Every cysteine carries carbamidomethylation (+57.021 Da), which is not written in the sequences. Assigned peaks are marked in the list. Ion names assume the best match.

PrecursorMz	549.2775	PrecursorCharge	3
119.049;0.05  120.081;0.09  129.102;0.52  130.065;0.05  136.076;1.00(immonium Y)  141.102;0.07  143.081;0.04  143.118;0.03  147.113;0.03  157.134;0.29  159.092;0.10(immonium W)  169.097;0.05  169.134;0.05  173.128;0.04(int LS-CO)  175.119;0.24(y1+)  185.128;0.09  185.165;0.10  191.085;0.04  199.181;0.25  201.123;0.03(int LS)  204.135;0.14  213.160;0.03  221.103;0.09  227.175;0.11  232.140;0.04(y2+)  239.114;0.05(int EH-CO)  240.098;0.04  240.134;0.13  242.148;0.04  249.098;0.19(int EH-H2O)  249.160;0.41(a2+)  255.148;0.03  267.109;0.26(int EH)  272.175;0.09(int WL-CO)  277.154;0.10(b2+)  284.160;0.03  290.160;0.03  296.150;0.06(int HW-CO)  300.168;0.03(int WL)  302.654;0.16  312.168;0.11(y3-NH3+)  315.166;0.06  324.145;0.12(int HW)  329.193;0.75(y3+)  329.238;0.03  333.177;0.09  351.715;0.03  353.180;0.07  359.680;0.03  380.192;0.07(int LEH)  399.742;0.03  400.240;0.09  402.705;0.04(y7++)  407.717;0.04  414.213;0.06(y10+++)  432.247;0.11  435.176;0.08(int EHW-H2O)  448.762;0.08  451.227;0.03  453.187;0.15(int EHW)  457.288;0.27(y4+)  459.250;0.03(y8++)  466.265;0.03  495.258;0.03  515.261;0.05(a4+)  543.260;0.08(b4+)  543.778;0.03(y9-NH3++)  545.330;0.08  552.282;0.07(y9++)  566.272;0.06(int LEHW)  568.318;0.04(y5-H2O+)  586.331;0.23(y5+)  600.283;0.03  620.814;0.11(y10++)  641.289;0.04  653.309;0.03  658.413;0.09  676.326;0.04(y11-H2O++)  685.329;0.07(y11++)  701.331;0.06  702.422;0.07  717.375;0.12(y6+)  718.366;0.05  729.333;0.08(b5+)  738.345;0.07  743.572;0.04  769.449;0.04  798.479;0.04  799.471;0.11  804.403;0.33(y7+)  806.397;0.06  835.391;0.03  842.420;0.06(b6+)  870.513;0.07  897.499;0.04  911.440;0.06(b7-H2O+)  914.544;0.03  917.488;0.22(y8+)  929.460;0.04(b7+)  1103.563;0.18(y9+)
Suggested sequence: YLEHWLSMEKPGR
Confidence in the match: near certain
Chemical formula: C75H112N20O20S
Theoretical neutral mass: 1644.8082 Da
Precursor error: +1.5 ppm
Share of listed intensity explained: 59%
Bonds covered: 11 of 12
Order taken from the database: Y1-L2
Apparently also in the isolation window: ALQQLLVEGK (2+), giving 147.113 (y1+), 185.128 (b2+), 204.135 (y2+), 333.177 (y3+), 432.247 (y4+), 545.330 (y5+), 658.413 (y6+)

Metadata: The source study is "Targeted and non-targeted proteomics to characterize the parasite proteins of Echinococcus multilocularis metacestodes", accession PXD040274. The sample material stems from Echinococcus multilocularis. Conditions of this sample: material: metacestode vesicle tissue; method: nanoLC C18, Q Exactive, data-dependent label-free. Proteolysis: trypsin. Frag. method: HCD.